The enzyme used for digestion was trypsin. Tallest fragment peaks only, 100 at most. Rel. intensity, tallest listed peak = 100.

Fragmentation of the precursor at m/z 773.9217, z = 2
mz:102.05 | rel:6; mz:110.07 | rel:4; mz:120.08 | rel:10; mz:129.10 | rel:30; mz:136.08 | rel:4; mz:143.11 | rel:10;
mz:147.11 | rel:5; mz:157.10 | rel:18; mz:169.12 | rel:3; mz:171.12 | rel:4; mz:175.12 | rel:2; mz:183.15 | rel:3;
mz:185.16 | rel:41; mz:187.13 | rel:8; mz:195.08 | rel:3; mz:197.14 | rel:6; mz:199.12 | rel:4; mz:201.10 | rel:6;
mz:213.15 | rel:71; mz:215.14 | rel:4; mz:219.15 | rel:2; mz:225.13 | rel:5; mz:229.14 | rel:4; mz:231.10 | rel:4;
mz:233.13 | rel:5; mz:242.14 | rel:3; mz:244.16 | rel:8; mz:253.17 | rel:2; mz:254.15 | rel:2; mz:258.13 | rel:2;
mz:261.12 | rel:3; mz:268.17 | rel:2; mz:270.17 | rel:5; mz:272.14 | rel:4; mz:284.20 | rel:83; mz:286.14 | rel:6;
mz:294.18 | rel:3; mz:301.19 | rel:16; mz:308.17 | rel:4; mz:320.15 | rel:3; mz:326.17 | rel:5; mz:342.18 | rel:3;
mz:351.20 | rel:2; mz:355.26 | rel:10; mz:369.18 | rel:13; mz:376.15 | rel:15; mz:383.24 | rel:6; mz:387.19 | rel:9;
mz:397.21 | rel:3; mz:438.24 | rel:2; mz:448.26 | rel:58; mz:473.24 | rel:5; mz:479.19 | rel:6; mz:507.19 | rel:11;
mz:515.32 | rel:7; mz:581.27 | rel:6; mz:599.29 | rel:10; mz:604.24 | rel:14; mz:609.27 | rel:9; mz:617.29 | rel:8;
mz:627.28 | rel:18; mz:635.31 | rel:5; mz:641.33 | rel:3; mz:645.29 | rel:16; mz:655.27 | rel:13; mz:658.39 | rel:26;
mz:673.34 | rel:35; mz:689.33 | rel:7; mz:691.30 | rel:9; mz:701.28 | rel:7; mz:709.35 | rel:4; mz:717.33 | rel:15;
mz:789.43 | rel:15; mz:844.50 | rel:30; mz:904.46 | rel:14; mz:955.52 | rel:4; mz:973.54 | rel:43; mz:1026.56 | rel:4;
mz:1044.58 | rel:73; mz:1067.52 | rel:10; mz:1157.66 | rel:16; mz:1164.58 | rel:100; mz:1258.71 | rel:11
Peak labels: 147.11 = y(1) +K | 294.18 = y(2) +F | 351.20 = y(3) +G | 448.26 = y(4) +P | 658.39 = y(6) +PI | 789.43 = y(7) +M | 904.46 = y(8) +D | 1067.52 = y(9) +Y | 1164.58 = y(10) +P | 284.20 = b(3) +VIA | 129.10 = y(1)-H2O | 268.17 = AVP internal | 342.18 = MPI internal | 376.15 = PYD internal | 507.19 = PYDM internal | 604.24 = PYDMP internal | 717.33 = PYDMPI internal | 120.08 = imm F | 136.08 = imm Y
Best match: VIAVPYDMPIPGFK
Reliability: confident
Other possibilities: nothing close
Molecular formula: C75H115N15O18S; Calculated monoisotopic mass: 1545.8265 Da; Explained intensity: 39%; Bonds covered: 10 of 13; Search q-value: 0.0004; Order taken from the database: V1-A3, P9-I10